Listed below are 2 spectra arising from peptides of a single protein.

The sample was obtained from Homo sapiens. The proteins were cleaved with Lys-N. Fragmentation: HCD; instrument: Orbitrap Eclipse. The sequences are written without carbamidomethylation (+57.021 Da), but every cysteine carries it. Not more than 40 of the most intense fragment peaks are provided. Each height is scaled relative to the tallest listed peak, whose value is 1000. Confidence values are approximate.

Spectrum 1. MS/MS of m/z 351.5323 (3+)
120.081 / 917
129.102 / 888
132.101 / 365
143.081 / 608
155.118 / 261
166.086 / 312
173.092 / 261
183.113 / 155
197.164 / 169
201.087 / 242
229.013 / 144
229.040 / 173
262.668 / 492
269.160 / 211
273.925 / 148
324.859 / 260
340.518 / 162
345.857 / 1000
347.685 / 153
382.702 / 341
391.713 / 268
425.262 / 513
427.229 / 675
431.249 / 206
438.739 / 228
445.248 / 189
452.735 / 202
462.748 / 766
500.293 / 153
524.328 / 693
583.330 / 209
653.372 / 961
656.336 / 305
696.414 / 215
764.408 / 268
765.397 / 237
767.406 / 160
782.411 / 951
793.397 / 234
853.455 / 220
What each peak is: {"132.101": "y1+", "143.081": "internal AA", "173.092": "internal AE-CO", "183.113": "b2-NH3+", "201.087": "internal AE", "262.668": "y4++", "269.160": "y2+", "345.857": "precursor-NH3+++", "382.702": "y6-H2O++", "391.713": "y6++", "425.262": "y3+", "427.229": "y7++", "452.735": "b8-NH3++", "462.748": "y8++", "524.328": "y4+", "653.372": "y5+", "764.408": "y6-H2O+", "767.406": "b7-NH3+", "782.411": "y6+", "853.455": "y7+"}
Peptide: KAAEEVRHL (0.99)

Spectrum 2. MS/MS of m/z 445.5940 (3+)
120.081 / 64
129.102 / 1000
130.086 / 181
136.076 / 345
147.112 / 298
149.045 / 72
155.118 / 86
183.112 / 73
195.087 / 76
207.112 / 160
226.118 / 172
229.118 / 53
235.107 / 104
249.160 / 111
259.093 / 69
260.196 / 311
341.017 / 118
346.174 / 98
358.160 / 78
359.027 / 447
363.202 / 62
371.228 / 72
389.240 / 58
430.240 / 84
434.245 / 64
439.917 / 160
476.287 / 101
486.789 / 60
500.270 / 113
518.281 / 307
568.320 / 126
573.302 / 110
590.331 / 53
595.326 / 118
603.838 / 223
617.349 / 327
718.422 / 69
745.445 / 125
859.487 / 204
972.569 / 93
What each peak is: {"129.102": "y1-H2O+", "130.086": "y1-NH3+", "136.076": "immonium Y", "147.112": "y1+", "183.112": "b2-NH3+", "207.112": "internal AY-CO", "229.118": "internal VE", "235.107": "internal AY", "259.093": "internal EE", "260.196": "y2+", "346.174": "b3-NH3+", "358.160": "internal VEE", "363.202": "b3+", "371.228": "y3-H2O+", "389.240": "y3+", "439.917": "precursor-NH3+++", "476.287": "b4+", "486.789": "y8++", "500.270": "y4-H2O+", "518.281": "y4+", "568.320": "y9++", "573.302": "b5-NH3+", "590.331": "b5+", "595.326": "y10-NH3++", "603.838": "y10++", "617.349": "y5+", "718.422": "b6+", "745.445": "y6+", "859.487": "y7+", "972.569": "y8+"}
Peptide: KAYINKVEELK (0.99)

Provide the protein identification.
Acyl-CoA-binding protein (DBI, P07108).

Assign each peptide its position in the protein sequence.
KAAEEVRHL (8-16), KAYINKVEELK (72-82).

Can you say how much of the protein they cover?
20 of the 87 residues, or 23%.